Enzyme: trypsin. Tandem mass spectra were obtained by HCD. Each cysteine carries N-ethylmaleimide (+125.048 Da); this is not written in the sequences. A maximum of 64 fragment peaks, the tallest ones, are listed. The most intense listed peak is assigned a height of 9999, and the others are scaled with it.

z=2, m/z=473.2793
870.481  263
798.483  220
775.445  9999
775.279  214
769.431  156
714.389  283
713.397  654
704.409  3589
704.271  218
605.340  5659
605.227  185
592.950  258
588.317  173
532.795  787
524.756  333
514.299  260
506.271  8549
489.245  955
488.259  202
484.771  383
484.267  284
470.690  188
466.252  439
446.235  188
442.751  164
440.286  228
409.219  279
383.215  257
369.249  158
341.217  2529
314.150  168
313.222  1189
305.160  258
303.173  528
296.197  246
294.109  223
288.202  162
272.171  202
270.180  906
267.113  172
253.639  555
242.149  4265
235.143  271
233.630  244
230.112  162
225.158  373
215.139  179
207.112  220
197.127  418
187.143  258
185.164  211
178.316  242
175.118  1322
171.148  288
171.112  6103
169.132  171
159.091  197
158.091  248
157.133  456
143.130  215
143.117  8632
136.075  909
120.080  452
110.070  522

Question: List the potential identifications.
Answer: AVAVVPSFR [confident]

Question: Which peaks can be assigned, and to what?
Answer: 120.080 is Imm-F | 143.117 is a2 | 158.091 is y1-NH3 | 169.132 is internal VP-CO | 171.112 is b2 | 175.118 is y1 | 197.127 is internal VP | 242.149 is b3 | 253.639 is y4^2 | 270.180 is internal VAV | 296.197 is internal VVP | 303.173 is y5^2 | 305.160 is y2-NH3 | 313.222 is a4 | 341.217 is b4 | 369.249 is internal VAVV | 409.219 is y3 | 440.286 is b5 | 488.259 is y4-H2O | 489.245 is y4-NH3 | 506.271 is y4 | 588.317 is y5-NH3 | 605.340 is y5 | 704.409 is y6 | 775.445 is y7

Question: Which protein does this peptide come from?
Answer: BY PROTMAP: gi|342319468|gb|EGU11416.1| Anaphase promoting complex subunit 1 [Rhodotorula glutinis ATCC 204091] (FGENESH: predicted gene_13.71, A0A0K3CPK3, Rhodotorula toruloides), residues 412 to 420; number of other genes with the same peptide: 2.

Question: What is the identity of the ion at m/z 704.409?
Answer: At m/z 704.409: y6, corresponding to the last 6 residues (VVPSFR), charge 1+.

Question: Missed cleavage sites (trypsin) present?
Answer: It has none.